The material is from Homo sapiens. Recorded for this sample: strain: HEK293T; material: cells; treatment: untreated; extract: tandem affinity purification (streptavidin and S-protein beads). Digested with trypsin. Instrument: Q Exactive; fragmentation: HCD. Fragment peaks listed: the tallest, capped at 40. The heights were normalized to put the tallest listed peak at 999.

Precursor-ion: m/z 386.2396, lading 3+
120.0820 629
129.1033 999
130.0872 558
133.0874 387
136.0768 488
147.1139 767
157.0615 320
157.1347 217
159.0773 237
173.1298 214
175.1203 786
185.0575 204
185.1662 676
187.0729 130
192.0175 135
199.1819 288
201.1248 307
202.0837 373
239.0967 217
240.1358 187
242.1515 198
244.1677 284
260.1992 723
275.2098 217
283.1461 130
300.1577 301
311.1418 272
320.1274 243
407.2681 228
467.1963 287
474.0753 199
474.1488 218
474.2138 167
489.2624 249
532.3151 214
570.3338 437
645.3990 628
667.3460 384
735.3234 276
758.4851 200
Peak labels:
147.1139  y1
275.2098  y2
532.3151  y4
645.3990  y5
758.4851  y6
129.1033  y1-H2O
130.0872  y1-NH3
185.1662  a2
300.1577  LDA internal
Call: VLDAIIQEKK
Match probability: 99%
PTMs: none
Chemical formula: C52H93N13O16
Cleavages seen: 5 of 9
Source protein: Structural maintenance of chromosomes protein 4 (SMC4, Q9NTJ3)
Precursor neutral mass: 1155.697 Da
Order taken from the database: V1-A4, Q7-E8